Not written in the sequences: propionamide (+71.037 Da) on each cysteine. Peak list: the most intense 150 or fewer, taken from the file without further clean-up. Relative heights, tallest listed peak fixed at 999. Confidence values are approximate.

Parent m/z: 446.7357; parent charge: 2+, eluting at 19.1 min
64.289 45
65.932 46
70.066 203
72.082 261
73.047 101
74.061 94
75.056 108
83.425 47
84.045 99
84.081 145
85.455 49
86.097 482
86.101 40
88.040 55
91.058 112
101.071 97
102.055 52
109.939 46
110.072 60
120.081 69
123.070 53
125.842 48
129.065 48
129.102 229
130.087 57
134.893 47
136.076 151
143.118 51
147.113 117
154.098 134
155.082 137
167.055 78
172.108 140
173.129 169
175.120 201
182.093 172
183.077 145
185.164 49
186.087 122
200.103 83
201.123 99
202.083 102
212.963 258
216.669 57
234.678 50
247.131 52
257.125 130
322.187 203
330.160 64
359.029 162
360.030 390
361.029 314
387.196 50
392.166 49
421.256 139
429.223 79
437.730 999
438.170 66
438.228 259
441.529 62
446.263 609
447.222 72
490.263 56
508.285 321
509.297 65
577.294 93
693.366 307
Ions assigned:
175.120: y1
322.187: y2
421.256: y3
508.285: y4
693.366: y6
200.103: b2
257.125: b3
182.093: b2-H2O
183.077: b2-NH3
101.071: a1
172.108: a2
437.730: parent-H2O++
72.082: imm. V
84.045: imm. Q-NH3
120.081: imm. F
438.228: parent-H2O++ isotope
Possible identities:
- QAGQSVFR - 99%
Molecular formula: C38H61N13O12 | Calculated monoisotopic mass: 891.4563 Da | Mass error: +0.7 ppm | Explained intensity: 38% | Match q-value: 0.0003 | Protein match: MIF4G domain-containing protein (MIF4GD, Q3ZC21) | Protein positions: 69-76 | Taxon: Bos taurus | Precursor neutral mass: 891.457 Da | Order not fixed by the main ion series: Q1-A2

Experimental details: Sample: Bos taurus. Experimental condition: strain: German Holstein; material: kidney cortex and medulla; medium: total mixed ration, 15% crude protein. The peptides come from proteins digested with trypsin. For these measurements the instrument was Q Exactive HF.